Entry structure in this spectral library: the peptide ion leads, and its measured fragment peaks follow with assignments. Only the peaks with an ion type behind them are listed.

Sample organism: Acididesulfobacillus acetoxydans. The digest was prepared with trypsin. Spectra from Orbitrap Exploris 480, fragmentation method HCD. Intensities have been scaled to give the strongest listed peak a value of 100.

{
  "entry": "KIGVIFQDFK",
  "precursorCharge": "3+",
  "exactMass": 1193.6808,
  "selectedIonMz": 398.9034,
  "moz": [101.072, 120.081, 129.102, 130.087, 147.114, 214.191, 244.096, 270.183, 276.136, 294.183, 391.166, 409.210, 483.370, 511.363, 519.259, 520.245, 537.271, 684.340],
  "height": [7, 100, 25, 11, 11, 5, 7, 5, 7, 31, 16, 13, 14, 24, 11, 25, 17, 32],
  "label": ["immonium Q", "immonium F", "y1-H2O", "y1-NH3", "y1", "a2", "int(QD)", "int(IGV)", "int(FQ)", "y2", "int(FQD)", "y3", "a5", "b5", "y4-H2O", "y4-NH3", "y4", "y5"]
}
Match probability: 99%